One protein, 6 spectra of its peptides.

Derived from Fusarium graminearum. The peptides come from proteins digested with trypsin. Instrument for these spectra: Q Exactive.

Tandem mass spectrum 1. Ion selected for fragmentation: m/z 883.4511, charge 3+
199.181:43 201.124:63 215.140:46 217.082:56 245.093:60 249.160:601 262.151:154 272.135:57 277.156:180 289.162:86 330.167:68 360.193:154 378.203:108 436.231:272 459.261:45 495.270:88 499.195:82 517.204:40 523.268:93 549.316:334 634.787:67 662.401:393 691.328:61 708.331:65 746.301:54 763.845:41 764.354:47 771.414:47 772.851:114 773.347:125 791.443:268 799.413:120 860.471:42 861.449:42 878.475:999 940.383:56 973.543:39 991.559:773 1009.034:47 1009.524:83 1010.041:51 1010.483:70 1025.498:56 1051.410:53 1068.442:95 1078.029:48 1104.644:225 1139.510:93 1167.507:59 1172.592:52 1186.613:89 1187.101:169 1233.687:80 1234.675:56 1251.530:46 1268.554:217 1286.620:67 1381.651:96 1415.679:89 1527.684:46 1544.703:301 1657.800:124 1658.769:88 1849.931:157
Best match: YITVQGHPEFNEEIISEILFNR, probability 0.99
Peaks accounted for: {"201.124": "int TV", "215.140": "int IT", "217.082": "int SE", "249.160": "a2", "272.135": "y2-NH3", "277.156": "b2", "289.162": "y2", "330.167": "int ISE", "360.193": "b3-H2O", "378.203": "b3", "436.231": "y3", "459.261": "b4-H2O", "549.316": "y4", "662.401": "y5", "708.331": "b12(2+)", "746.301": "int PEFNEE", "763.845": "b13-H2O(2+)", "771.414": "a7", "772.851": "b13(2+)", "773.347": "b13(2+) M+1", "791.443": "y6", "799.413": "b7", "860.471": "y7-H2O", "861.449": "y7-NH3", "878.475": "y7", "973.543": "y8-H2O", "991.559": "y8", "1025.498": "b9", "1078.029": "y18-NH3(2+)", "1104.644": "y9", "1186.613": "y20(2+)", "1233.687": "y10", "1286.620": "b11", "1527.684": "b13-NH3", "1544.703": "b13", "1657.800": "b14", "1849.931": "y15"}

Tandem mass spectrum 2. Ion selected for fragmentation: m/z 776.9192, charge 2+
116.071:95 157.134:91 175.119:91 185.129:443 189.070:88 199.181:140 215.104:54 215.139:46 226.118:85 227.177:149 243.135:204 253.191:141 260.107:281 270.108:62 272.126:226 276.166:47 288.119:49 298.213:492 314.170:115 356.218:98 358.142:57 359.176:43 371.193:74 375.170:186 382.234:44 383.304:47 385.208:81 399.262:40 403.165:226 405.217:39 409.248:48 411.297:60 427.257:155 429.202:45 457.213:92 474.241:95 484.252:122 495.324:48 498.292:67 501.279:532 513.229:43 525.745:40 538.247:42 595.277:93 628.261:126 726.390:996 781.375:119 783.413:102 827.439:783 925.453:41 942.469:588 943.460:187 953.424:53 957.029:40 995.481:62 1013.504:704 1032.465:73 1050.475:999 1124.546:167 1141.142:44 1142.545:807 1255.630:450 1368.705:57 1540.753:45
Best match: LAILEADTPQPQTR, probability 0.99
Peaks accounted for: {"157.134": "a2", "175.119": "y1", "185.129": "b2", "199.181": "int IL-CO", "215.139": "int LE-CO", "226.118": "int PQ", "227.177": "int IL", "243.135": "int LE", "270.108": "int ADT-H2O", "276.166": "y2", "288.119": "int ADT", "298.213": "b3", "314.170": "int LEA", "356.218": "int ILE", "383.304": "a4", "405.217": "y7-H2O(2+)", "411.297": "b4", "427.257": "int AILE", "429.202": "int LEAD", "484.252": "y4-NH3", "501.279": "y4", "942.469": "y8", "1013.504": "y9", "1142.545": "y10", "1255.630": "y11", "1368.705": "y12"}

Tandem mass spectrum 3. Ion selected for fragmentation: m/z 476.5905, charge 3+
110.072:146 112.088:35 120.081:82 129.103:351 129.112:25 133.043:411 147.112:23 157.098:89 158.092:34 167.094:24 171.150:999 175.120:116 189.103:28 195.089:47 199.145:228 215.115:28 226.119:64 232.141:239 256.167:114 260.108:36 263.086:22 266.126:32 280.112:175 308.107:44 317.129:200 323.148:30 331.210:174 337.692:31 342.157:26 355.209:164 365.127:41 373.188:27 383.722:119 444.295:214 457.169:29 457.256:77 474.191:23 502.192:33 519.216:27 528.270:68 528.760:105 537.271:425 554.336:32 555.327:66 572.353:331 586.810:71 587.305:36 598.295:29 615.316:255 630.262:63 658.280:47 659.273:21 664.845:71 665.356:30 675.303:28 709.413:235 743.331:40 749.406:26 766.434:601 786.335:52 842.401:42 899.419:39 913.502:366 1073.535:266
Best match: VVGVC(+57.02)FGHQIVGR, probability 0.99
Peaks accounted for: {"110.072": "immonium H", "112.088": "immonium R-NH3", "120.081": "immonium F", "129.103": "int VG-CO", "133.043": "immonium C(cam)", "157.098": "int VG", "158.092": "y1-NH3", "167.094": "int GH-CO", "171.150": "a2", "175.120": "y1", "195.089": "int GH", "199.145": "b2", "215.115": "y2-NH3", "232.141": "y2", "256.167": "b3", "260.108": "int VC(+57.02)", "266.126": "int HQ", "280.112": "int C(+57.02)F-CO", "308.107": "int C(+57.02)F", "317.129": "int GVC(+57.02)", "323.148": "int GHQ", "331.210": "y3", "342.157": "int FGH", "355.209": "y6(2+)", "365.127": "int C(+57.02)FG", "383.722": "y7(2+)", "444.295": "y4", "457.256": "y8(2+)", "502.192": "int C(+57.02)FGH", "528.760": "y9-NH3(2+)", "537.271": "y9(2+)", "555.327": "y5-NH3", "572.353": "y5", "586.810": "y10(2+)", "615.316": "y11(2+)", "664.845": "y12(2+)", "709.413": "y6", "749.406": "y7-NH3", "766.434": "y7", "913.502": "y8", "1073.535": "y9"}

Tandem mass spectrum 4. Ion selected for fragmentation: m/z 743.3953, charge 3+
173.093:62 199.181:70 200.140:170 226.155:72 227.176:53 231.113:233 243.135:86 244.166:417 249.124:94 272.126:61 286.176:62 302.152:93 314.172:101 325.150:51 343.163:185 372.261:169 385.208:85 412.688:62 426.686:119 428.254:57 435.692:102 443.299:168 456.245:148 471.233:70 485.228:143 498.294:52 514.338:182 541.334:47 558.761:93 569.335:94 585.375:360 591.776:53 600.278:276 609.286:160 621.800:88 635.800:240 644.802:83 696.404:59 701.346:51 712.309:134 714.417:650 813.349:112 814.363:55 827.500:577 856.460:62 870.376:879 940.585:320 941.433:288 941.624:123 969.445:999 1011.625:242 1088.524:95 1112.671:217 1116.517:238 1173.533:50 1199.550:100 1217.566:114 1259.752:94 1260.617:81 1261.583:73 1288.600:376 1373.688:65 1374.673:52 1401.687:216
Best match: DRYGGYTGVFTALLEAAAKPK, probability 0.99
Peaks accounted for: {"173.093": "int TA", "199.181": "int LL-CO", "200.140": "int AK", "226.155": "y2-H2O", "227.176": "int LL", "231.113": "int FT-H2O", "243.135": "int LE", "244.166": "y2", "249.124": "int FT", "272.126": "int EAA", "286.176": "int TAL", "314.172": "int LEA", "343.163": "int EAAA", "372.261": "y3", "385.208": "int LEAA", "426.686": "b8-H2O(2+)", "435.692": "b8(2+)", "443.299": "y4", "485.228": "b9(2+)", "514.338": "y5", "558.761": "b10(2+)", "585.375": "y6", "600.278": "b11-H2O(2+)", "609.286": "b11(2+)", "635.800": "b12-H2O(2+)", "644.802": "b12(2+)", "696.404": "y7-H2O", "701.346": "b13(2+)", "712.309": "b6", "714.417": "y7", "813.349": "b7", "827.500": "y8", "870.376": "b8", "940.585": "y9", "969.445": "b9", "1011.625": "y10", "1088.524": "a10", "1112.671": "y11", "1116.517": "b10", "1199.550": "b11-H2O", "1217.566": "b11", "1259.752": "y12", "1288.600": "b12", "1373.688": "a13", "1401.687": "b13"}

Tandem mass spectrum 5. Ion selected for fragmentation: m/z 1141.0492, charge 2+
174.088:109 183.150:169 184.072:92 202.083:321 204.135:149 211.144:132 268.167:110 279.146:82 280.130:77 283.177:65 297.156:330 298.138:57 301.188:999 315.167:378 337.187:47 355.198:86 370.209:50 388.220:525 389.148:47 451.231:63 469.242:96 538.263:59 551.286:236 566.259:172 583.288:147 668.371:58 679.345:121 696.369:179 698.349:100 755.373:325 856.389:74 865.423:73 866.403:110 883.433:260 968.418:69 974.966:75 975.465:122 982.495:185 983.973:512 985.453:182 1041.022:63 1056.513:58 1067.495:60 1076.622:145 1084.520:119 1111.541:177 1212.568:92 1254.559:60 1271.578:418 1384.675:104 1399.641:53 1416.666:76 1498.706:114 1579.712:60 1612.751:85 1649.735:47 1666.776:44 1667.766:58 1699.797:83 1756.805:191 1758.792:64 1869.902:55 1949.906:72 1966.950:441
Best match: NSIPLGSNNIC(+57.02)EVQGFYSPGK, probability 0.99
Peaks accounted for: {"174.088": "a2", "183.150": "int IP-CO", "184.072": "b2-H2O", "202.083": "b2", "204.135": "y2", "211.144": "int IP", "268.167": "int PLG", "283.177": "y3-H2O", "297.156": "b3-H2O", "298.138": "b3-NH3", "301.188": "y3", "315.167": "b3", "355.198": "int PLGS", "370.209": "y4-H2O", "388.220": "y4", "389.148": "int C(+57.02)EV", "469.242": "int PLGSN", "551.286": "y5", "583.288": "int PLGSNN", "698.349": "y6", "755.373": "y7", "865.423": "y8-H2O", "866.403": "y8-NH3", "883.433": "y8", "974.966": "y18-H2O(2+)", "975.465": "y18-NH3(2+)", "982.495": "y9", "983.973": "y18(2+)", "1111.541": "y10", "1254.559": "y11-NH3", "1271.578": "y11", "1384.675": "y12", "1498.706": "y13", "1612.751": "y14", "1699.797": "y15", "1756.805": "y16", "1869.902": "y17", "1949.906": "y18-NH3", "1966.950": "y18"}

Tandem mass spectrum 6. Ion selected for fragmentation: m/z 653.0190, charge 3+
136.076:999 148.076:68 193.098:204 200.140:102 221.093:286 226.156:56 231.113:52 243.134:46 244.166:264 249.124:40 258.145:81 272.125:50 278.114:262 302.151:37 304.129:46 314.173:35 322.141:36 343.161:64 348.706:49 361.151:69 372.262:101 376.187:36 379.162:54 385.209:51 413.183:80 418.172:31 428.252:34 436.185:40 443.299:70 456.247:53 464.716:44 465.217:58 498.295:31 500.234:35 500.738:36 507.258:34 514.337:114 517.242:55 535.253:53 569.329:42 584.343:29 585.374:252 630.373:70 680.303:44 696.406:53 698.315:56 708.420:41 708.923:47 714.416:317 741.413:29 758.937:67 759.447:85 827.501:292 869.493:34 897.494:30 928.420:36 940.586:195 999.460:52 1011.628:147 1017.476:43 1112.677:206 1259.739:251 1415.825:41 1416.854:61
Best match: YGGYTGVFTALLEAAAKPK, probability 0.99
Peaks accounted for: {"136.076": "immonium Y", "193.098": "a2", "200.140": "int AK", "221.093": "b2", "226.156": "y2-H2O", "231.113": "int FT-H2O", "243.134": "int LE", "244.166": "y2", "249.124": "int FT", "258.145": "int TGV", "272.125": "int EAA", "278.114": "b3", "304.129": "int GYT-H2O", "314.173": "int LEA", "322.141": "int GYT", "343.161": "int EAAA", "348.706": "y7-H2O(2+)", "372.262": "y3", "379.162": "int GGYT", "385.209": "int LEAA", "443.299": "y4", "514.337": "y5", "585.374": "y6", "630.373": "y12(2+)", "680.303": "b7-H2O", "696.406": "y7-H2O", "698.315": "b7", "708.420": "y14(2+)", "708.923": "y14(2+) M+1", "714.416": "y7", "758.937": "y15(2+)", "827.501": "y8", "897.494": "y18(2+)", "928.420": "b9-H2O", "940.586": "y9", "999.460": "b10-H2O", "1011.628": "y10", "1017.476": "b10", "1112.677": "y11", "1259.739": "y12", "1415.825": "y14"}

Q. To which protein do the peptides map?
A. Glutamine amidotransferase domain-containing protein (FUG_LOCUS89264, A0A2H3HSQ6, Gibberella zeae).

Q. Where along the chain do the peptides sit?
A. LAILEADTPQPQTR (6-19), DRYGGYTGVFTALLEAAAKPK (20-40), YGGYTGVFTALLEAAAKPK (22-40), VVGVCFGHQIVGR (103-115), NSIPLGSNNICEVQGFYSPGK (166-186), YITVQGHPEFNEEIISEILFNR (187-208).

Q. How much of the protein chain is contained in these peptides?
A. Coverage: 91 of 246 residues, 37%.